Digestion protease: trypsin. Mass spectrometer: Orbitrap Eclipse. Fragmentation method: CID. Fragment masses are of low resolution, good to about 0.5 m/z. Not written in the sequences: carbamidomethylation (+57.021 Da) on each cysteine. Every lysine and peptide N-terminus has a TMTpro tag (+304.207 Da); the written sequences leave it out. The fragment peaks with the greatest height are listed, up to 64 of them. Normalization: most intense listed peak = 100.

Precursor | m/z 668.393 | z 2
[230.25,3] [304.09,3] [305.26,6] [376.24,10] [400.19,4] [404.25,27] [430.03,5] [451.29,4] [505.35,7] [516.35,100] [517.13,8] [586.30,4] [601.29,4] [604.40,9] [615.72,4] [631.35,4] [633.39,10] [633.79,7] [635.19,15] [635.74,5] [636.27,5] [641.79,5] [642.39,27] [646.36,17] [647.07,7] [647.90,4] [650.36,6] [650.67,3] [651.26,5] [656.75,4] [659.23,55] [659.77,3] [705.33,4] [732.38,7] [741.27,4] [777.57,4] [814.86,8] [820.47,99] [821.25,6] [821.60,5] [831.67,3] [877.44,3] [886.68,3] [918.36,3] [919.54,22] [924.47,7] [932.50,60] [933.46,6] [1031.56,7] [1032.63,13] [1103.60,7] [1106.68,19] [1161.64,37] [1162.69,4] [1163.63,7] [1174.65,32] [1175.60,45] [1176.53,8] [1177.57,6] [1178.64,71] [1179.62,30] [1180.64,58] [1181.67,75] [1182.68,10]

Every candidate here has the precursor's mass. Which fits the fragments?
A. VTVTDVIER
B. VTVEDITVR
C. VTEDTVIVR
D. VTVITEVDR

Candidate A: VTVTDVIER. Matches among the b and y ions: 14 for A, 7 for B, 5 for C and 7 for D.

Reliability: 0.99
Matched peaks: 304.09 is y2; 516.35 is y4; 631.35 is y5; 732.38 is y6; 932.50 is y8; 404.25 is b1; 505.35 is b2; 604.40 is b3; 705.33 is b4; 820.47 is b5; 919.54 is b6; 1032.63 is b7; 1161.64 is b8; 400.19 is y3-NH3; 586.30 is b3-H2O; 376.24 is a1; 659.23 is prec-H2O^2+; 933.46 is y8 isotope; 1162.69 is b8 isotope